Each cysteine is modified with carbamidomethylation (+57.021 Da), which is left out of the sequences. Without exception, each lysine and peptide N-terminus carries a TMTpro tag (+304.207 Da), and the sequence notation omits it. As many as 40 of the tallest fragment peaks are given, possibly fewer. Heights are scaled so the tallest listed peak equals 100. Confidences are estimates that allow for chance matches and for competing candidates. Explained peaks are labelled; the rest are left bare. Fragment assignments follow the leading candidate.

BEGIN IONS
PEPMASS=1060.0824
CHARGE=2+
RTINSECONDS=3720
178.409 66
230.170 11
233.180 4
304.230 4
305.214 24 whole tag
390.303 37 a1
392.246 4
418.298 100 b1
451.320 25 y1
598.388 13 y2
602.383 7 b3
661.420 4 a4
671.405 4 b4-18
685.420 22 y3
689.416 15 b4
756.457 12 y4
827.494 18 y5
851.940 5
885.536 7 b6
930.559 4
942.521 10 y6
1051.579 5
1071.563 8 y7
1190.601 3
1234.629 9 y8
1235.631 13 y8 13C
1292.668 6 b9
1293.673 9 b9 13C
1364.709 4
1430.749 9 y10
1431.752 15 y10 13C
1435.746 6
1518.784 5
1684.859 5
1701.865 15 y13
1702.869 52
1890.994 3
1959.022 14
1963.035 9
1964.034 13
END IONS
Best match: LPSSPVYEDAASFK, probability 99%
Modified residues: only the fixed ones; Formula: C85[13C]14H153N17[15N]4O29; Intensity explained: 64%; Bond coverage: 11 of 13; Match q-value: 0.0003; Protein: Src substrate cortactin (CTTN, Q14247); Organism: Homo sapiens; Observed mass: 2118.150 Da; Residues whose order the peaks leave open: P2-S3, P5-V6

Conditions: Organism(s): Homo sapiens. The sample: strain: HCT116; material: cell lysate; extract: soluble fraction after 48-58 °C heat gradient; multiplexed treatments: water control, O-acetyl-ADP-ribose, ADP-ribose, nicotinamide, NAD, AMP (1 mM each). Digestion was done with trypsin. Acquired on Orbitrap Fusion Lumos with HCD.